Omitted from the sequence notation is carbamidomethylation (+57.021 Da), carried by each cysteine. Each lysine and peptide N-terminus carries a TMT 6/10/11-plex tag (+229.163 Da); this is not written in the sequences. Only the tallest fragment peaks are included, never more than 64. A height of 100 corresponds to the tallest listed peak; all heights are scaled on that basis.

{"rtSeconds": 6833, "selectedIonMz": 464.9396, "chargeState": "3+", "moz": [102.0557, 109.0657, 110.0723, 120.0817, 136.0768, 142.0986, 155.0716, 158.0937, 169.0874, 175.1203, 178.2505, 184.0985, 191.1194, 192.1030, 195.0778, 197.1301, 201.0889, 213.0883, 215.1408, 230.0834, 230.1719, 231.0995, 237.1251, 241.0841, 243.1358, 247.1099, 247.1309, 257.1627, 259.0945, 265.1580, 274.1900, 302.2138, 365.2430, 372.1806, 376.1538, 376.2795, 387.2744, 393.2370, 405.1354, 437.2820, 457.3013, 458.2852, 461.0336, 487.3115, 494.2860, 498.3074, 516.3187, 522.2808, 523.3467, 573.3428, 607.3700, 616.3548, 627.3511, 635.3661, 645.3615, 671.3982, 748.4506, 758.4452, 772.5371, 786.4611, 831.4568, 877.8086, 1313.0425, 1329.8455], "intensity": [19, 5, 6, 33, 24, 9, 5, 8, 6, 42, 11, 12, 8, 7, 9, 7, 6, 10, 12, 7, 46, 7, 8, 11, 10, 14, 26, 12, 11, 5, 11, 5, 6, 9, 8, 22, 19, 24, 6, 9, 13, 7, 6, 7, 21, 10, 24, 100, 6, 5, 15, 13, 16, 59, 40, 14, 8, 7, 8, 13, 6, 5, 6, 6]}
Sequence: YELLEELVR (0.99)
Molecular formula: C61[13C]4H106N13[15N]O19
Theoretical neutral mass: 1391.7863 Da
Share of listed intensity explained: 62%
Cleavages seen: 8 of 8
Protein: UPF0297 protein Dhaf_3564 (Dhaf_3564, B8FQC1)
Position in protein: 69-77
Neutral mass: 1391.797 Da
Stretches of unproven order: none
Peak identities:
mz,ion
102.0557,Imm-E
136.0768,Imm-Y
158.0937,y1-NH3
175.1203,y1
215.1408,internal-EL-CO
230.1719,tag ion
231.0995,internal-EE-CO
241.0841,internal-EE-H2O
243.1358,internal-EL
257.1627,y2-NH3
259.0945,internal-EE
274.1900,y2
365.2430,a1
372.1806,internal-LEE
387.2744,y3
393.2370,b1
494.2860,a2
498.3074,y4-H2O
516.3187,y4
522.2808,b2
607.3700,a3
627.3511,y5-H2O
635.3661,b3
645.3615,y5
748.4506,b4
758.4452,y6

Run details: The sample under study is from Desulfitobacterium hafniense DCB-2. Recorded for this sample: strain: DCB-2; material: cells; extract: OFF-Gel peptide fraction; fraction: 01. The digestion used trypsin. The spectra come from Orbitrap Fusion Lumos, and fragmentation was by HCD.